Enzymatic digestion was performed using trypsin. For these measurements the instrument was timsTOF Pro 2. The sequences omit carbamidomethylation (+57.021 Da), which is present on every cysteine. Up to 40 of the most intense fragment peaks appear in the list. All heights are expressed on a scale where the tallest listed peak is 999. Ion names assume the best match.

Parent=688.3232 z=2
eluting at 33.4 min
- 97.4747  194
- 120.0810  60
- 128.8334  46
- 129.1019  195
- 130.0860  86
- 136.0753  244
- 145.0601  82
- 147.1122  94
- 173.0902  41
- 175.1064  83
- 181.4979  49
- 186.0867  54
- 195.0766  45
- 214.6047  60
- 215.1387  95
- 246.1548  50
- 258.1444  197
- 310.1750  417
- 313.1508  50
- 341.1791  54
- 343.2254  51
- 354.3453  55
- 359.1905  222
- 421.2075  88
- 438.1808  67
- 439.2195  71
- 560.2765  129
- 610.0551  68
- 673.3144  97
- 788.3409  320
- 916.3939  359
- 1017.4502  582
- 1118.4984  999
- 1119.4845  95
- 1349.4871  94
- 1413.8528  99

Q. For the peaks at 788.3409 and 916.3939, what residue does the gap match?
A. The peaks are 128.0530 apart, matching glutamine (Q) with residue mass 128.0586.

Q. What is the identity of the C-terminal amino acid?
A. Lysine, written K.

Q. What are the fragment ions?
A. y1 +K at 147.11, y2 +Y at 310.18, y3 +E at 439.22, y5 +AY at 673.31, y6 +D at 788.34, y7 +Q at 916.39, y8 +T at 1017.45, y9 +T at 1118.50, b2 +SG at 145.06, b3 +I at 258.14, b4 +T at 359.19, y1-18 at 129.10, y1-17 at 130.09, y3-18 at 421.21, b4-18 at 341.18, internal-IT at 215.14, imm(Y) at 136.08

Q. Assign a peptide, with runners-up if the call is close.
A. SGITTQDAYEYK
Chance of being right: 99%

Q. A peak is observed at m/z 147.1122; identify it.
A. The peak at m/z 147.1122 is y1: the last residue (K), charge 1+.

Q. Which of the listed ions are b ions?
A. b2, b3 and b4.

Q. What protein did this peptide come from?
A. cathepsin L (GSPATT00027068001, A0EHF3), residues 193 to 204.

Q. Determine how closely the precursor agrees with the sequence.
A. The deviation from the calculated m/z of 688.3224 is +1.1 ppm.